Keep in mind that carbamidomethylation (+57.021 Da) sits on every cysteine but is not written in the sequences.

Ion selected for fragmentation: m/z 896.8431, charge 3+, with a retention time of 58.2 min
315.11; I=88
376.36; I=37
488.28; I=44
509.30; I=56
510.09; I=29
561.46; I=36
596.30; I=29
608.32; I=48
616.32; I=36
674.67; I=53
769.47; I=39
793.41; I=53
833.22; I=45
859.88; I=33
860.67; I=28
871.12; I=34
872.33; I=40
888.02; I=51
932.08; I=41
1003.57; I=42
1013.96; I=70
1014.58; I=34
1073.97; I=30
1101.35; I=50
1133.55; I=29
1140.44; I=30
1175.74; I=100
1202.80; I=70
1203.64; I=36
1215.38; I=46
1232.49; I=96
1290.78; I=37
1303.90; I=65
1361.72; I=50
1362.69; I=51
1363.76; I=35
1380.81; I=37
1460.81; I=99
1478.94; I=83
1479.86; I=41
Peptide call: KPLPLLPQGVGLITGADSDAQKDVVR at M+1
Reliability: tentative, 50%
Alternative assignments: KPLPLLPQGVGLITGADSDAQ(deam)KDVVR - doubtful, 25%; KPLPLLPQ(deam)GVGLITGADSDAQKDVVR - doubtful, 5%
Source protein: Exodeoxyribonuclease 7 large subunit (xseA, U1F9F7)
Position in protein: 137-162
Organism: Cutibacterium granulosum
Measured neutral mass: 2687.507 Da (M+1 peak)
Labelled peaks, assuming the first: y4 488.28, y9++ 509.30, y5 616.32, y17++ 872.33, y20++ 1013.96, y13 1361.72, y13 iso1 1362.69

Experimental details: The analysed material came from Cutibacterium granulosum DSM 20700. Protein cleavage by trypsin. These are CID spectra acquired on Orbitrap Fusion Lumos. Fragments were measured at unit resolution, so match them within 0.5 m/z.